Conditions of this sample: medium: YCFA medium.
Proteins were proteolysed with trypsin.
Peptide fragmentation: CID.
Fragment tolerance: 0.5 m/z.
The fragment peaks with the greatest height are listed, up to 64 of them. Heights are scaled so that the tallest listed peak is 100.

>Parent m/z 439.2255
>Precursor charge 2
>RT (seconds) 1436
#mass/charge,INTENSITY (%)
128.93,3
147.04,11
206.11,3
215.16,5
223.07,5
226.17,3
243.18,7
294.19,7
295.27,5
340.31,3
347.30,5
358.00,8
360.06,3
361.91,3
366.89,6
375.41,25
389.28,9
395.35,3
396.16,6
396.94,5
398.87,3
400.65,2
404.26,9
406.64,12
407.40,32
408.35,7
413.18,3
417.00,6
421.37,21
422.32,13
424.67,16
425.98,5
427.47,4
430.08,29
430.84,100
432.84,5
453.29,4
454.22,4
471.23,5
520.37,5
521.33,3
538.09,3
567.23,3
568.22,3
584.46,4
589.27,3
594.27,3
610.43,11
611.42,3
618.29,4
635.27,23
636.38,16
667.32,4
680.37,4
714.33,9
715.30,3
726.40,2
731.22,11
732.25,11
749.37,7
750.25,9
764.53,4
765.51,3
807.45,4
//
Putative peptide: AGNDILM(+15.99)K, high
PTMs: oxidation on M7
Elemental formula: C36H64N10O13S
Theoretical neutral mass: 876.4375 Da
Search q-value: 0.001
Interpreted peaks:
- y1, 147.04
- a3, 215.16
- b3-NH3, 226.17
- b3, 243.18
- y2, 294.19
- b4, 358.00
- y6^2+, 375.41
- y3-H2O, 389.28
- y3, 407.40
- y3 13C, 408.35
- precursor-H2O^2+, 430.08
- b5-H2O, 453.29
- b5-NH3, 454.22
- b5, 471.23
- y4, 520.37
- b6-NH3, 567.23
- y5-NH3, 618.29
- y5, 635.27
- b7-NH3, 714.33
- b7-NH3 13C, 715.30
- b7, 731.22
- y6-NH3, 732.25
- y6, 749.37